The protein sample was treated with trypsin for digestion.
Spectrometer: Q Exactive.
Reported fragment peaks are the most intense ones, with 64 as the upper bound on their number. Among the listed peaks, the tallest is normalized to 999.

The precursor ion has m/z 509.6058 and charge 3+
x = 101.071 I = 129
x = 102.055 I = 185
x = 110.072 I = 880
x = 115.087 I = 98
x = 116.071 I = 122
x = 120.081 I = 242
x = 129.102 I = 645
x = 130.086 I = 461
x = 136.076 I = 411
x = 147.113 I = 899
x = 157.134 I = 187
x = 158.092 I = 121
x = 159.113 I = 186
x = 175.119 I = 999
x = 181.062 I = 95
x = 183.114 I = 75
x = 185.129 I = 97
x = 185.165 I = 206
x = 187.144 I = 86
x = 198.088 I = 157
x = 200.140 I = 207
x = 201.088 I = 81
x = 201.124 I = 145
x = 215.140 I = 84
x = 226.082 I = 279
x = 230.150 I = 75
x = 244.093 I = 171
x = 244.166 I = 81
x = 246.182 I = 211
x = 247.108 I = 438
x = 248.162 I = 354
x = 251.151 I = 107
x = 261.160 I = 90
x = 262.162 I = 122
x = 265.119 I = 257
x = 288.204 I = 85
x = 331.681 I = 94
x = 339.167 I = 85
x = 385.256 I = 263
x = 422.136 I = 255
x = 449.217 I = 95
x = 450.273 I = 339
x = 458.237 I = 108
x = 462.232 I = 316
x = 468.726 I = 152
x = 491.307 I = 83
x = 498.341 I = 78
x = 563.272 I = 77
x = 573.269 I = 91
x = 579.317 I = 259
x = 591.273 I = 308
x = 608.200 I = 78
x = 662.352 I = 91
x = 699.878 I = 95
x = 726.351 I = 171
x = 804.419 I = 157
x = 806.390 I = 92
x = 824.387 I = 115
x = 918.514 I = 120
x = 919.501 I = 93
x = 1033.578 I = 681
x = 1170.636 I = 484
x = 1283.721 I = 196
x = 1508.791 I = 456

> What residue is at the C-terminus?
R (arginine).

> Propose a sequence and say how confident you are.
1) QDIHSYRELPIR, confident, 99%

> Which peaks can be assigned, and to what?
101.071  a1
102.055  Imm-E
110.072  Imm-H
136.076  Imm-Y
158.092  y1-NH3
175.119  y1
226.082  b2-H2O
244.093  b2
288.204  y2
339.167  b3-H2O
385.256  y3
449.217  int. YRE
498.341  y4
563.272  b9-NH3++
699.878  y11++
1033.578  y8
1170.636  y9
1283.721  y10